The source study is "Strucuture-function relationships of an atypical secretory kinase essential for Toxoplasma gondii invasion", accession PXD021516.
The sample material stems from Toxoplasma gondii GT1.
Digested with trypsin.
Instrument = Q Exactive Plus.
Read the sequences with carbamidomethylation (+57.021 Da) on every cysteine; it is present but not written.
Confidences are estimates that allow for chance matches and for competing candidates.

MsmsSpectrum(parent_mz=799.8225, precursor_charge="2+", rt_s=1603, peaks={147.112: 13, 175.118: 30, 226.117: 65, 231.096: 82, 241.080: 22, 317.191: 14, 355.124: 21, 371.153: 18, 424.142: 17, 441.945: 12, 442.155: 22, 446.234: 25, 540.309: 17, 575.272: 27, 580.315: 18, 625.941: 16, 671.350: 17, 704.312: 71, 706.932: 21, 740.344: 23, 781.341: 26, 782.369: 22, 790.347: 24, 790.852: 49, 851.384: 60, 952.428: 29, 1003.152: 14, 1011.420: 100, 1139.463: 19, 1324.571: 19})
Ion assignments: [(175.118, "y1"), (317.191, "y3"), (446.234, "y4"), (575.272, "y5"), (704.312, "y6"), (851.384, "y7"), (1011.420, "y8"), (1139.463, "y9"), (241.080, "b2-H2O"), (355.124, "b3-H2O"), (442.155, "b4-H2O"), (231.096, "a2")]
Best match: EENSQCFEEEAAR
How sure: confident, 99%
Modifications: only the fixed ones; Formula: C63H95N19O28S; Error: -0.6 ppm; Explained intensity: 54%; Bond coverage: 8 of 12; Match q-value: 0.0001; Organism: Toxoplasma gondii; Stretches of unproven order: E1-S4